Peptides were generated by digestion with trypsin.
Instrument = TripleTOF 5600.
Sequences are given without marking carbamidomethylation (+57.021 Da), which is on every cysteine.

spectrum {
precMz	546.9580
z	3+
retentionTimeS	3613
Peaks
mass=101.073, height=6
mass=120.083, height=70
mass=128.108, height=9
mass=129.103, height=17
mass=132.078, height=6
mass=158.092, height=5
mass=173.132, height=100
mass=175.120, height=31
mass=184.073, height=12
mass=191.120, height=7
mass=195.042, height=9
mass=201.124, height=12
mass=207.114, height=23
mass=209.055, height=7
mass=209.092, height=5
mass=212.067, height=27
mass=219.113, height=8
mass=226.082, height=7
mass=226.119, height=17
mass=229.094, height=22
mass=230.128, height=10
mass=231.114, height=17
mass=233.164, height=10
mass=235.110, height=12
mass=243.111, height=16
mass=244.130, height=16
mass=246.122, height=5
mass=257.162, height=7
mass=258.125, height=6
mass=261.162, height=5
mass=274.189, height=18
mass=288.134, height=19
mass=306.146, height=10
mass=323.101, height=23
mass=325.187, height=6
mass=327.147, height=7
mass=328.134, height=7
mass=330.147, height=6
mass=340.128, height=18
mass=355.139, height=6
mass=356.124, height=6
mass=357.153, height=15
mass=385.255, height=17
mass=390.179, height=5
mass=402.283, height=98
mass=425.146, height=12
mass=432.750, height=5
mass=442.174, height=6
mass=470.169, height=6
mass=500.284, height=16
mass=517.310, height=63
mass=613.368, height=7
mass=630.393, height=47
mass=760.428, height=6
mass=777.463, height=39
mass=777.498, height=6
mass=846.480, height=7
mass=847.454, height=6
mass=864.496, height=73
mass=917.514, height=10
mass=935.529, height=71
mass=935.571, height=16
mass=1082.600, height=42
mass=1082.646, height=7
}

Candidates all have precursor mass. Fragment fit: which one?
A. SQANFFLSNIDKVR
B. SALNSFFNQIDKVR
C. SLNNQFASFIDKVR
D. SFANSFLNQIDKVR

C, peptide SLNNQFASFIDKVR.

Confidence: very high
Fragment annotation: 173.132 is a2 | 402.283 is y3 | 864.496 is y7 | 935.529 is y8 | 120.083 is imm F | 517.310 is y4 | 630.393 is y5 | 1082.600 is y9 | 777.463 is y6 | 175.120 is y1 | 207.114 is int. SF-CO | 229.094 is int. NN | 288.134 is int. FAS-H2O | 274.189 is y2 | 385.255 is y3-NH3 | 244.130 is int. DK | 500.284 is y4-NH3 | 243.111 is int. NQ | 357.153 is int. NNQ | 235.110 is int. SF | 201.124 is b2 | 306.146 is int. FAS | 917.514 is y8-H2O | 233.164 is int. FI-CO | 219.113 is int. FA | 613.368 is y5-NH3 | 257.162 is y2-NH3 | 846.480 is y7-H2O | 191.120 is int. FA-CO | 760.428 is y6-NH3 | 390.179 is int. NQF | 158.092 is y1-NH3 | 261.162 is int. FI | 432.750 is y7 2+